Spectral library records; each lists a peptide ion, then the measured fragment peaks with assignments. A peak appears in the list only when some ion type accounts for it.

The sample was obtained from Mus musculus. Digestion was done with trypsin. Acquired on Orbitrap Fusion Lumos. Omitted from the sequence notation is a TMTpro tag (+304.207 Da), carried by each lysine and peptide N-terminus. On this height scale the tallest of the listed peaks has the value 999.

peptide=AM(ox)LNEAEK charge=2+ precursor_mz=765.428
305.214 584 intact tag
348.256 348 a1
376.251 999 b1
451.319 892 y1
459.288 292 b2-CH4SO
523.286 249 b2
572.371 286 b3-CH4SO
580.361 459 y2
651.398 593 y3
686.413 201 b4-CH4SO
780.440 298 y4
815.455 418 b5-CH4SO
886.492 338 b6-CH4SO
894.480 407 y5
1007.564 231 y6
1015.534 425 b7-CH4SO
1090.602 376 y7-CH4SO
Match confidence: 99%

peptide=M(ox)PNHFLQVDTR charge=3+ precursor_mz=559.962
110.071 321 imm. H
120.081 79 imm. F
158.092 25 y1-NH3
175.119 80 y1
212.103 34 int PN
242.150 32 int LQ
257.139 27 int HF-CO
259.140 49 y2-NH3
276.166 999 y2
285.134 33 int HF
305.214 42 intact tag
452.250 157 b1
599.346 259 b3-CH4SO
618.321 183 y5
663.344 135 b3
731.404 360 y6
736.405 181 b4-CH4SO
772.409 184 a4
800.404 187 b4
878.471 248 y7
883.474 75 b5-CH4SO
919.478 68 a5
947.472 61 b5
1015.531 66 y8
1060.557 34 b6
1226.622 58 y10
Match confidence: 99%

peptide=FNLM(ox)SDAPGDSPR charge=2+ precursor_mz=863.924
175.119 280 y1
255.145 154 y2-NH3
272.172 140 y2
305.214 227 intact tag
357.142 61 int PGDS
359.204 907 y3
424.288 131 a1
452.283 195 b1
538.330 100 a2
566.325 187 b2
611.277 84 y6-NH3
628.304 210 y6
651.414 108 a3
679.412 95 b3
699.342 999 y7
814.366 92 y8
964.505 208 b6-CH4SO
984.441 84 y10-CH4SO
1035.539 61 b7-CH4SO
Match confidence: 99%

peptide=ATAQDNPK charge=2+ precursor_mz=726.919
305.214 195 intact tag
348.256 124 a1
376.251 377 b1
449.304 27 a2
451.319 220 y1
477.298 233 b2
520.341 41 a3
530.324 29 b3-H2O
548.334 109 b3
548.372 999 y2
644.404 45 y3-H2O
648.398 38 a4
662.414 397 y3
676.394 178 b4
717.911 50 precursor-H2O(2+)
777.440 152 y4
791.421 579 b5
877.467 79 a6
887.460 26 b6-H2O
905.464 475 b6
976.535 87 y6
1002.512 28 b7
1060.551 22 y7-NH3
1077.582 115 y7
Match confidence: 99%

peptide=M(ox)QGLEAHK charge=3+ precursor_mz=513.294
110.071 342 imm. H
305.214 366 intact tag
330.211 184 y3(2+)
385.727 79 y4-H2O(2+)
442.272 459 y5-H2O(2+)
451.319 999 y1
452.250 113 b1
570.367 500 y2-H2O
573.331 207 b3-CH4SO
588.378 889 y2
637.328 523 b3
659.416 169 y3
686.415 108 b4-CH4SO
750.413 93 b4
788.457 113 y4
815.456 260 b5-CH4SO
879.453 123 b5
886.492 245 b6-CH4SO
950.489 104 b6
Match confidence: 99%